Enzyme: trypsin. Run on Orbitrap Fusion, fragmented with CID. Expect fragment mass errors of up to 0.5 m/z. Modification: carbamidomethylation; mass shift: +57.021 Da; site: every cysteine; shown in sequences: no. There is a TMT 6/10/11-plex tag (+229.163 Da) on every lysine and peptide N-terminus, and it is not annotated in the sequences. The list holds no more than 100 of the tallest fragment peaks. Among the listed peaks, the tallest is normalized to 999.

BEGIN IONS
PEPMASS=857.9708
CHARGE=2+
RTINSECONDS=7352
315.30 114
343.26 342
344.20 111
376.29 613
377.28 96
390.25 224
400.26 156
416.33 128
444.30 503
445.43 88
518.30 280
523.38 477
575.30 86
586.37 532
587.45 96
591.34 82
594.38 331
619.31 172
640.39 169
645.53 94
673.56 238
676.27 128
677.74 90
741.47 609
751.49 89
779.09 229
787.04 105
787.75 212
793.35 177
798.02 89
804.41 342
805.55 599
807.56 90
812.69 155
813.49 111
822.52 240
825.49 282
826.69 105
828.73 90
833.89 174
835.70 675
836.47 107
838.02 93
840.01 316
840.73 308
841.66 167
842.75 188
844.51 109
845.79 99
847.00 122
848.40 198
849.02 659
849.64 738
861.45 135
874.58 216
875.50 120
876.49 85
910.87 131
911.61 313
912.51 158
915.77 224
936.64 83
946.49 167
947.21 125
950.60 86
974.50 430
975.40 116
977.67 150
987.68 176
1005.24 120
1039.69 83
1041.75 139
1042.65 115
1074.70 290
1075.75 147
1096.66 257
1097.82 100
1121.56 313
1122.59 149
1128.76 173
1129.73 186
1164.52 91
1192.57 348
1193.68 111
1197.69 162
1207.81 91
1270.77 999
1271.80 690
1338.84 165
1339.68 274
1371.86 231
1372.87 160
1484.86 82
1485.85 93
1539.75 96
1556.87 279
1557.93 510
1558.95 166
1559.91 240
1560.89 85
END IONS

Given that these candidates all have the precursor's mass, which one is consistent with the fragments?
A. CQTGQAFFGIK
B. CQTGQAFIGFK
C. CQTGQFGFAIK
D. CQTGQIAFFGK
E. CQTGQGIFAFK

Final answer: E, CQTGQGIFAFK. Matched b and y ions: 13 for A, 15 for B, 11 for C, 12 for D and 18 for E.

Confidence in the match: high, 99%
Peak assignments:
376.29,y1
377.28,y1 iso1
390.25,b1
518.30,b2
523.38,y2
591.34,a3
594.38,y3
619.31,b3
676.27,b4
741.47,y4
804.41,b5
849.02,precursor-H2O++
861.45,b6
911.61,y6
912.51,y6 iso1
974.50,b7
975.40,b7 iso1
1039.69,y7
1096.66,y8
1097.82,y8 iso1
1121.56,b8
1122.59,b8 iso1
1192.57,b9
1193.68,b9 iso1
1197.69,y9
1339.68,b10